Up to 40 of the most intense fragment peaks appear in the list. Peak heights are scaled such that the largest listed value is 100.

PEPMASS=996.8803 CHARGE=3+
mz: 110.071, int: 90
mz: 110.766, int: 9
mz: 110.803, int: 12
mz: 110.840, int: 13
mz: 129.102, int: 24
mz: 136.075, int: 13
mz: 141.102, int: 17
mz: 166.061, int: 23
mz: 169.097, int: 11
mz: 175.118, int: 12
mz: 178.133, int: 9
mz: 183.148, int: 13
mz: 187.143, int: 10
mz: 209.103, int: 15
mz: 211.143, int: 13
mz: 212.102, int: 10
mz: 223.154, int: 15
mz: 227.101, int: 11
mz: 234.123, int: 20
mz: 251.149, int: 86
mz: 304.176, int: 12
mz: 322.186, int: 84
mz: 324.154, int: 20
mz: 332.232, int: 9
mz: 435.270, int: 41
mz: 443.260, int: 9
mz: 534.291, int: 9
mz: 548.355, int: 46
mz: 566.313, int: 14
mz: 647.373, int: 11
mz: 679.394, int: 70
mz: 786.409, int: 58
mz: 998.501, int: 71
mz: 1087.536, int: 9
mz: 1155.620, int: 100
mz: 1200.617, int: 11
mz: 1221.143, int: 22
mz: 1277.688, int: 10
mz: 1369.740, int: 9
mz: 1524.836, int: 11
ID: LHALLMPPEPIIINHVISVDPNDQK(+57.02)K - 0.40
Interpreted peaks: 110.07 = H immonium; 129.10 = y1-H2O; 183.15 = PI-CO internal; 209.10 = HA internal; 211.14 = PI internal; 212.10 = PN internal; 223.15 = a2; 227.10 = PE internal; 251.15 = b2; 304.18 = b3-H2O; 322.19 = b3; 324.15 = PPE internal; 332.23 = y2; 435.27 = b4; 443.26 = y3-NH3; 534.29 = PPEPI internal; 548.36 = b5; 647.37 = PPEPII internal; 679.39 = b6; 786.41 = y6; 1087.54 = y9; 1155.62 = y20^2; 1200.62 = y10; 1221.14 = y21^2; 1277.69 = y22^2; 1369.74 = y24^2

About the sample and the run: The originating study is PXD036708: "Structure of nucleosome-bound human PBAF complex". The sample analysed here came from Homo sapiens. Sample details: strain: Expi293F; material: purified recombinant PBAF complex bound to acetylated nucleosome; treatment: DSS cross-linking with ADP-BeF3. The digestion used trypsin. These are HCD spectra acquired on Q Exactive.